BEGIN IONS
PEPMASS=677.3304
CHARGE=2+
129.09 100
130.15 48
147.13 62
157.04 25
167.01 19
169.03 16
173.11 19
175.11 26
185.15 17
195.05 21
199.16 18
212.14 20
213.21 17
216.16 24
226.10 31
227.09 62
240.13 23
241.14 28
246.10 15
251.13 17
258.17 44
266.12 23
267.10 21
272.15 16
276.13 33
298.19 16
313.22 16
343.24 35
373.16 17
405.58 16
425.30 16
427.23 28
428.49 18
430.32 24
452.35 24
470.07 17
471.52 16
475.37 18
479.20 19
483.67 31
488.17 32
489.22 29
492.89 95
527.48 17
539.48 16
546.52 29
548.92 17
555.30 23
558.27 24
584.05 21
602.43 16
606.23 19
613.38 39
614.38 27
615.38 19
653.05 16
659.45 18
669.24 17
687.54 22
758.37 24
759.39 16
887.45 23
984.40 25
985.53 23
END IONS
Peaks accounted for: 147.13 -> y1, 246.10 -> y2, 343.24 -> y3, 430.32 -> y4, 558.27 -> y5, 687.54 -> y6, 758.37 -> y7, 887.45 -> y8, 984.40 -> y9, 492.89 -> y9²⁺, 241.14 -> b2, 129.09 -> y1-H2O
Rank 1: (-h2o)-EEEPEAEKSPVK
Estimated confidence: 99%
Mods: dehydration on the N-terminus
Chemical formula: C58H92N14O23
Mass error: +0.2 ppm
Matched intensity: 29%
Bond coverage: 10 of 11
Protein: Neurofilament medium polypeptide (Nefm, P08553)
Location: 494-505
Neutral mass: 1352.646 Da
Order not fixed by the main ion series: E1-E2

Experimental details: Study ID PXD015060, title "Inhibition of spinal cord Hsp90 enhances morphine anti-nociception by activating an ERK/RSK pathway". The sample was taken from Mus musculus. Sample conditions: material: spinal cord lysate; extract: SDS-PAGE gel slice, in-gel trypsin digest. The data come from Orbitrap Fusion Lumos. Fragment tolerance: 0.5 m/z.